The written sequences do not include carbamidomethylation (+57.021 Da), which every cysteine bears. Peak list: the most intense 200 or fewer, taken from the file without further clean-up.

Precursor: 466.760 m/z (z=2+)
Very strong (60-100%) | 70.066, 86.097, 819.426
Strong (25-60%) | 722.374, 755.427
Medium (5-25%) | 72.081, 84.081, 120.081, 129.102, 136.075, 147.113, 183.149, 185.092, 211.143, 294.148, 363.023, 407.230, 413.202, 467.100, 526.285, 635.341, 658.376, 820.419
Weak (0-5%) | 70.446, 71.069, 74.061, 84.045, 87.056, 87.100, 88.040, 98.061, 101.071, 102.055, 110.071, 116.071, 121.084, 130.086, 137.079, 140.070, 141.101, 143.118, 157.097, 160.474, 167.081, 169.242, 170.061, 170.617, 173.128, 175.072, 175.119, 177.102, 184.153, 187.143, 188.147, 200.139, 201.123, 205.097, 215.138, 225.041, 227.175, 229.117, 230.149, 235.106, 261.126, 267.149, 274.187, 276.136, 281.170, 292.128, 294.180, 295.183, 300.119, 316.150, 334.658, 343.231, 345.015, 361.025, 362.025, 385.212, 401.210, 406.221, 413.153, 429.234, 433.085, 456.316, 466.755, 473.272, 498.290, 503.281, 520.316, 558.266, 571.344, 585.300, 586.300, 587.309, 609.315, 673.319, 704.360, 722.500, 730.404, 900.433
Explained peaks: 70.07 is Imm-P; 71.07 is Imm-P isotope; 84.08 is Imm-K-NH3; 86.10 is Imm-L/I; 87.10 is Imm-L/I isotope; 88.04 is Imm-D; 129.10 is y1-H2O; 130.09 is y1-NH3; 147.11 is y1; 157.10 is internal PS-CO; 167.08 is internal PS-H2O; 183.15 is a2; 184.15 is a2 isotope; 185.09 is internal PS; 201.12 is internal DL-CO; 211.14 is b2; 227.18 is internal LI; 229.12 is internal DL; 230.15 is y2-CH4SO; 261.13 is internal IM(ox); 276.14 is y2-H2O; 294.15 is y2; 300.12 is internal PSD; 316.15 is internal SDL; 343.23 is y3-CH4SO; 401.21 is y7-H2O²⁺; 407.23 is y3; 413.20 is b4; 429.23 is internal SDLI; 456.32 is y4-CH4SO; 498.29 is a5; 520.32 is y4; 526.29 is b5; 571.34 is y5-CH4SO; 635.34 is y5; 658.38 is y6-CH4SO; 673.32 is internal PSDLIM(ox); 704.36 is y6-H2O; 722.37 is y6; 755.43 is y7-CH4SO; 819.43 is y7
What it could be:
  LPSDLIM(ox)K (0.99)
Mods: oxidation on M7
Chemical formula: C41H73N9O13S
Calculated mass: 931.5049 Da
Intensity explained: 75%
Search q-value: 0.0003
Observed mass: 931.505 Da
Residues the ladder does not order: none

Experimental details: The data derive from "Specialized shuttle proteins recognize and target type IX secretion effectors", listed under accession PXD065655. The sample was taken from Flavobacterium johnsoniae. Sample details: strain: CJ1827 (streptomycin-resistant derivative of ATCC 17061); material: cell lysate; medium: Casitone Yeast Extract (CYE); extract: anti-GFP co-immunoprecipitation after DSSO cross-linking. Digestion enzyme: trypsin. The instrument used was Q Exactive Plus. Where isotope peaks gave a fragment's charge, it was converted to its singly charged m/z.